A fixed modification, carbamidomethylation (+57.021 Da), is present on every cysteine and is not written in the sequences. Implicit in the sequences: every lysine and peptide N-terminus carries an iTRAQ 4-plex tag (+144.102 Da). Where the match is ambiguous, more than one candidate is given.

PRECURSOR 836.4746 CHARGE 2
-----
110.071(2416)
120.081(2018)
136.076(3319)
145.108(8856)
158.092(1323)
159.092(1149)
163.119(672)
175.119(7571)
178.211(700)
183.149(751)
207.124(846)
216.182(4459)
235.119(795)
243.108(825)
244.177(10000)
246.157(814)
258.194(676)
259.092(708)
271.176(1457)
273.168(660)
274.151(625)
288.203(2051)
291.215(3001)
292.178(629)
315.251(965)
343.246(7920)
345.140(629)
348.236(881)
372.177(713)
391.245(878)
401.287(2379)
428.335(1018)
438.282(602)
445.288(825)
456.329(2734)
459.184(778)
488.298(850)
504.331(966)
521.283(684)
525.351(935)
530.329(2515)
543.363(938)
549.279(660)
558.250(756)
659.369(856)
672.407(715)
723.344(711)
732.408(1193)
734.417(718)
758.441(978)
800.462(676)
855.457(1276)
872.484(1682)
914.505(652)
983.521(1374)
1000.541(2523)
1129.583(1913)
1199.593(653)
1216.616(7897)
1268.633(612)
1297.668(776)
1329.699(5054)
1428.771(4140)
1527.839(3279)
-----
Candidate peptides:
1) VVISEQNVEELLR	99%
PTMs: only the fixed ones | Chemical formula: C70[13C]3H126N19[15N]O24 | Backbone bonds with an ion: 12 of 12 | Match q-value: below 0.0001 | Protein's organism: Mus musculus
Fragment matches:
-----
110.071(2416) = ?
120.081(2018) = ?
136.076(3319) = ?
145.108(8856) = whole tag
158.092(1323) = y(1)-NH3
159.092(1149) = ?
163.119(672) = ?
175.119(7571) = y(1)
178.211(700) = ?
183.149(751) = ?
207.124(846) = ?
216.182(4459) = a(1)
235.119(795) = ?
243.108(825) = internal-QN
244.177(10000) = b(1)
246.157(814) = ?
258.194(676) = ?
259.092(708) = internal-EE
271.176(1457) = y(2)-NH3
273.168(660) = ?
274.151(625) = ?
288.203(2051) = y(2)
291.215(3001) = ?
292.178(629) = ?
315.251(965) = a(2)
343.246(7920) = b(2)
345.140(629) = internal-SEQ
348.236(881) = ?
372.177(713) = internal-EEL
391.245(878) = ?
401.287(2379) = y(3)
428.335(1018) = a(3)
438.282(602) = ?
445.288(825) = ?
456.329(2734) = b(3)
459.184(778) = internal-SEQN
488.298(850) = ?
504.331(966) = ?
521.283(684) = ?
525.351(935) = b(4)-H2O
530.329(2515) = y(4)
543.363(938) = b(4)
549.279(660) = ?
558.250(756) = ?
659.369(856) = y(5)
672.407(715) = b(5)
723.344(711) = ?
732.408(1193) = ?
734.417(718) = ?
758.441(978) = y(6)
800.462(676) = b(6)
855.457(1276) = y(7)-NH3
872.484(1682) = y(7)
914.505(652) = b(7)
983.521(1374) = y(8)-NH3
1000.541(2523) = y(8)
1129.583(1913) = y(9)
1199.593(653) = y(10)-NH3
1216.616(7897) = y(10)
1268.633(612) = ?
1297.668(776) = ?
1329.699(5054) = y(11)
1428.771(4140) = y(12)
1527.839(3279) = ?
-----

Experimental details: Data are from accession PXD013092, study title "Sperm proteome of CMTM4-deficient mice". The sample under study is from Mus musculus. Recorded for this sample: material: sperm; itraq mix: Cmtm4 knockout and wild type. The digest was prepared with trypsin. Measured on Q Exactive.